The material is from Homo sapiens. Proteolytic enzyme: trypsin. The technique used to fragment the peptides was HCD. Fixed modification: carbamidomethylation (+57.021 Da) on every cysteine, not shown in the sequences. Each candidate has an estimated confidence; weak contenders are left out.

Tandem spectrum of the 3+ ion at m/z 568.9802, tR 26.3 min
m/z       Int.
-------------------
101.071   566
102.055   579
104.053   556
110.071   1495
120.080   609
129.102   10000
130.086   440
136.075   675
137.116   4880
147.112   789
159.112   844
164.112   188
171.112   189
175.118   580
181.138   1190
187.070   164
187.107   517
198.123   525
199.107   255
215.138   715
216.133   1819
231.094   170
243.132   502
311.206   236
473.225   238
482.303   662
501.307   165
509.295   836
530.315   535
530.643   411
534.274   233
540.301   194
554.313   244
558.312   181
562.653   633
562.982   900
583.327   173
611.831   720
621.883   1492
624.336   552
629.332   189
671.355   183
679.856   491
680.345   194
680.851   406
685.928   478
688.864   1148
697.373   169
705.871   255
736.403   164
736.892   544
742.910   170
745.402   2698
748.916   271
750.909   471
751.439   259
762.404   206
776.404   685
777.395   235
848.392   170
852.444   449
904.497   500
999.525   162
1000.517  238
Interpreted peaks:
y1+ +K 147.112
y4+ +MQQ 534.274
y6+ +NK 776.404
y7+ +K 904.497
y8++ +I 509.295
y10++ +TE 624.336
y11++ +E 688.864
y12++ +I 745.402
b2+ +SK 216.133
y1-H2O+ 129.102
y1-NH3+ 130.086
y11-H2O++ 679.856
y11-NH3++ 680.345
y12-H2O++ 736.403
y12-NH3++ 736.892
b2-H2O+ 198.123
b2-NH3+ 199.107
b3-H2O+ 311.206
parent-H2O+++ 562.982
IETE internal 473.225
Imm-Q 101.071
Imm-E 102.055
Imm-M 104.053
Call: SKIETEIKNKMQQK
Match confidence: 0.99
Molecular formula: C72H129N21O24S | Error: -3.1 ppm | Intensity explained: 53% | Protein: Calcyclin-binding protein (CACYBP, Q9HB71) | Residues: 34-47 | Organism: Homo sapiens | Stretches of unproven order: S1-K2, T5-E6, N9-K10, M11-Q13